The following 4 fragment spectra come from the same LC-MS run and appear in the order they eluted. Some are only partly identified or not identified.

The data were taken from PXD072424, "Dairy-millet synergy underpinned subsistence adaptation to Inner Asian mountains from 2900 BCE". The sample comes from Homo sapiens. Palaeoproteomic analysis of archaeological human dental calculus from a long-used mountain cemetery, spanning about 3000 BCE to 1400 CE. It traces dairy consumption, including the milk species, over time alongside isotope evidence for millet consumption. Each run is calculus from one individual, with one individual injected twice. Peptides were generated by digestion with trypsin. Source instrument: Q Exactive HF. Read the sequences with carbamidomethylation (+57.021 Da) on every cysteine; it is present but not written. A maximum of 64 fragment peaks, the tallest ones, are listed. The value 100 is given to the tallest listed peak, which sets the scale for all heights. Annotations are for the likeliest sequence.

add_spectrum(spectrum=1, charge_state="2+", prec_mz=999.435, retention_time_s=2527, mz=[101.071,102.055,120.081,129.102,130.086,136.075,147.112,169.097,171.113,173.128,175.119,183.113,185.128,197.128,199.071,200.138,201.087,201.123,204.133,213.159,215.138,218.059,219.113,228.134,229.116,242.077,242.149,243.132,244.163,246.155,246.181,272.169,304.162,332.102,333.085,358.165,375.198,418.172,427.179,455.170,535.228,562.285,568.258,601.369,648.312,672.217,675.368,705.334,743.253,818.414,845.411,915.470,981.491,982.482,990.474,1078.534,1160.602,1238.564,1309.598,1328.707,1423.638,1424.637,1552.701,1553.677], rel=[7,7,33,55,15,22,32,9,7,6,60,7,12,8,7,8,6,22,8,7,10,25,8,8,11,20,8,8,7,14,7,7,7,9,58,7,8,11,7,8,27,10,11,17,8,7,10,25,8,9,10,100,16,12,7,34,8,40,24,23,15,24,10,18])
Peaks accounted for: 175.119: y_1+ +R, 304.162: y_2+ +E, 375.198: y_3+ +A, 535.228: y_4+ +C, 648.312: y_5+ +I, 705.334: y_6+ +G, 818.414: y_7+ +L, 915.470: y_8+ +P, 1078.534: y_9+ +Y, 1238.564: y_10+ +C, 1309.598: y_11+ +A, 1423.638: y_12+ +N, 218.059: b_2+ +GC, 333.085: b_3+ +N(deam), 171.113: internal LG, 201.087: internal AE, 201.123: internal N(deam)I-CO, 215.138: internal IE-CO, 229.116: internal N(deam)I, 243.132: internal IE, 102.055: immonium E, 136.075: immonium Y, 1424.637: y_12+ isotope
Peptide call: GCN(deam)IENACYPLGICAER
Conf.: 75%
Runners-up: GCNIEN(deam)ACYPLGICAER (15%); GCNIENACYPLGICAER as its M+1 isotope (5%)
Protein's organism: Homo sapiens
Neutral mass: 1996.855 Da

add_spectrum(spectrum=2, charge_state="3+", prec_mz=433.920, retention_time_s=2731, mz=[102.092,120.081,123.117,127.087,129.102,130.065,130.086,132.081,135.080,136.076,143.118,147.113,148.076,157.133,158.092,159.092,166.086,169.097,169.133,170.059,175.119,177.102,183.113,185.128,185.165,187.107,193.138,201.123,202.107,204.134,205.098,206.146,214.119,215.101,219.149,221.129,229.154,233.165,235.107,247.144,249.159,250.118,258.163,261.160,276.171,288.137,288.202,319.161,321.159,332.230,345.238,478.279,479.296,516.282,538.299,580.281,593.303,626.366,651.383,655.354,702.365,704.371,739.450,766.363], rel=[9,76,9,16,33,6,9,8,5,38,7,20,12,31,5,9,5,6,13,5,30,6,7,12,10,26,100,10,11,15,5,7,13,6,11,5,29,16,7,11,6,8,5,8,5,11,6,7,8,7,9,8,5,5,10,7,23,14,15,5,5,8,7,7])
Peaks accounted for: 147.113: y_1+ +K, 204.134: y_2+ +G, 332.230: y_3+ +K, 479.296: y_4+ +F, 626.366: y_5+ +F, 739.450: y_6+ +I, 185.128: b_2+ +AL, 129.102: y_1-H2O+, 130.086: y_1-NH3+, 187.107: y_2-NH3+, 157.133: a_2+, 120.081: immonium F, 136.076: immonium Y
Peptide call: ALVNYIFFKGK
Conf.: 99%
PTMs: none
Molecular formula: C65H98N14O14
Intensity explained: 34%
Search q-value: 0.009
Protein's organism: Homo sapiens
Neutral mass: 1298.738 Da

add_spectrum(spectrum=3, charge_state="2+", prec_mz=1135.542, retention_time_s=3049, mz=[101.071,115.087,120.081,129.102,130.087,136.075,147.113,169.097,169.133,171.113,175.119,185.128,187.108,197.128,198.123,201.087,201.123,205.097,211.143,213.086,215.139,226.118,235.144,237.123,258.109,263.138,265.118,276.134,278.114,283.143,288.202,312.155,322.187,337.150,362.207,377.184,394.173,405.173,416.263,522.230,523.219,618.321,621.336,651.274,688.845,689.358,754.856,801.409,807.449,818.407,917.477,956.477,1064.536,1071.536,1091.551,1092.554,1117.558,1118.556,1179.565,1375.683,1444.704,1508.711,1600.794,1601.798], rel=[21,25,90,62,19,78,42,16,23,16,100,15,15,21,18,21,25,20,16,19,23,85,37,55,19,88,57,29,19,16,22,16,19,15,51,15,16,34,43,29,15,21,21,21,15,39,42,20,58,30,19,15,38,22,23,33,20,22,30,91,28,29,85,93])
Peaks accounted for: 175.119: y_1+ +R, 288.202: y_2+ +I, 416.263: y_3+ +Q, 618.321: y_5+ +SD, 689.358: y_6+ +A, 818.407: y_7+ +E, 917.477: y_8+ +V, 1064.536: y_9+ +F, 1179.565: y_10+ +N(deam), 1375.683: y_12+ +PV, 1600.794: y_14+ +PQ, 265.118: b_2+ +TY, 394.173: b_3-H2O+, 522.230: b_5-H2O+, 651.274: b_6-H2O+, 237.123: a_2+, 258.109: internal GAE, 276.134: internal FGA, 312.155: internal PVN(deam), 101.071: immonium Q, 120.081: immonium F, 136.075: immonium Y, 1601.798: y_14+ isotope
Peptide call: TYFGAEPQPVN(deam)FVEASDQIR as its M+1 isotope
Conf.: 90%
PTMs: deamidation on N11
Molecular formula: C102H149N25O34
Intensity explained: 48%
Protein's organism: Homo sapiens
Neutral mass: 2269.069 Da (M+1 peak)

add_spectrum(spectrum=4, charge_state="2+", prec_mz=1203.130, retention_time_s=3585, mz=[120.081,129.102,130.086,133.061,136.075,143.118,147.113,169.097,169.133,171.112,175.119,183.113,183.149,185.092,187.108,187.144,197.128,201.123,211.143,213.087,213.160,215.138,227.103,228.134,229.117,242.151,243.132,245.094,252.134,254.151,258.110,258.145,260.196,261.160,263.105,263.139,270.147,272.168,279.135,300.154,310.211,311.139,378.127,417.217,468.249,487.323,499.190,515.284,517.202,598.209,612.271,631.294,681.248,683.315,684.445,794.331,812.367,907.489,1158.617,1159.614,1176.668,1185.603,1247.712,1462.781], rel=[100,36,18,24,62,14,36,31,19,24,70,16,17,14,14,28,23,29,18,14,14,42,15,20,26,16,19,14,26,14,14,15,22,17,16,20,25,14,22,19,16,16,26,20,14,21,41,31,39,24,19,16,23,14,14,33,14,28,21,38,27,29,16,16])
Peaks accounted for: 147.113: y_1+ +K, 260.196: y_2+ +L, 487.323: y_5+ +AGV, 907.489: y_8+ +YQE, 1176.668: y_11+ +GLV, 1247.712: y_12+ +A, 1462.781: y_14+ +NT, 171.112: b_2+ +LG, 129.102: y_1-H2O+, 130.086: y_1-NH3+, 468.249: b_5-H2O+, 143.118: a_2+, 228.134: internal AGV, 242.151: internal AGL, 258.110: internal EAG, 258.145: internal GLS, 120.081: immonium F, 136.075: immonium Y
Peptide call: LGLSDYFFNTAGLVYQEAGVLK
Conf.: 80%
Neutral mass: 2404.245 Da